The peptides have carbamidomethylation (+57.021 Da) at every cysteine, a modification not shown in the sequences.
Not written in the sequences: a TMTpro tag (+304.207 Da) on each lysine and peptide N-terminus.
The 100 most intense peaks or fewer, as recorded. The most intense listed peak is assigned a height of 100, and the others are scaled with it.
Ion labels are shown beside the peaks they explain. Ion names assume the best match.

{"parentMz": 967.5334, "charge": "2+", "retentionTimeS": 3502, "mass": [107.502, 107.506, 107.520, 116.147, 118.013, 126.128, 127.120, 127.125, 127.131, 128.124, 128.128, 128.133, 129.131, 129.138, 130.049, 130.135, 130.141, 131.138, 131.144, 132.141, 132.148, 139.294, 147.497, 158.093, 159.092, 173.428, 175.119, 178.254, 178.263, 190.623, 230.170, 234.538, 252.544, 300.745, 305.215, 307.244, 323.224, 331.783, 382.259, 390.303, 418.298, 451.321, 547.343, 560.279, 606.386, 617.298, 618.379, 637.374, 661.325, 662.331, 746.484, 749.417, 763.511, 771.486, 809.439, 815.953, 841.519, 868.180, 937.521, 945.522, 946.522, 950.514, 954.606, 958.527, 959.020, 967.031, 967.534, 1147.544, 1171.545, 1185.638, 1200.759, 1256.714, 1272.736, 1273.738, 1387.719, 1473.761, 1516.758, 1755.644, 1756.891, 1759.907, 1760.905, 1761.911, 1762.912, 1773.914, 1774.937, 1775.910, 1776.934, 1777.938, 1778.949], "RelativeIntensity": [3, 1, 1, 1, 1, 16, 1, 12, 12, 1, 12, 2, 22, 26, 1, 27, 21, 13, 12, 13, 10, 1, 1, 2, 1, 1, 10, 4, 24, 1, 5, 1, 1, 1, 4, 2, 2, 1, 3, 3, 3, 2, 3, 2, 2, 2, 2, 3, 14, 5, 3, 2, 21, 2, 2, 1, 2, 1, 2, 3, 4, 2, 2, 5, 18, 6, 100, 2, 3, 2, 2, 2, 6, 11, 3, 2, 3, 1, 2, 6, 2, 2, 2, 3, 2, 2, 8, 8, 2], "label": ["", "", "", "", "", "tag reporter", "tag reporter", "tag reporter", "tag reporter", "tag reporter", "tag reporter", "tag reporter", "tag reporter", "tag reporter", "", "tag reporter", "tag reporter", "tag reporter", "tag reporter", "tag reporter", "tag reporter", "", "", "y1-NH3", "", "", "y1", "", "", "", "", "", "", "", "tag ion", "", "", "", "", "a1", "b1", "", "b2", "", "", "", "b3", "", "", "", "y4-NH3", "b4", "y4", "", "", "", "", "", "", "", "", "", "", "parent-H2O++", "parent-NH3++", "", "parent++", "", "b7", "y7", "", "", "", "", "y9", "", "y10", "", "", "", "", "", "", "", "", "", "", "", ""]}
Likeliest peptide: LEAMCFDGVKR [secure]
Formula: C72[13C]14H142N18[15N]4O23S2
Calculated mass: 1933.0411 Da
Bonds covered: 6 of 10
Measured neutral mass: 1933.052 Da

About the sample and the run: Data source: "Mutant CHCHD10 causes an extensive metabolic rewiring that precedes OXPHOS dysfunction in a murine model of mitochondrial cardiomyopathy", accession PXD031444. The sample comes from Mus musculus. Experimental condition: material: heart. The sample was digested using trypsin. Fragmentation: HCD; instrument: Orbitrap Fusion Lumos.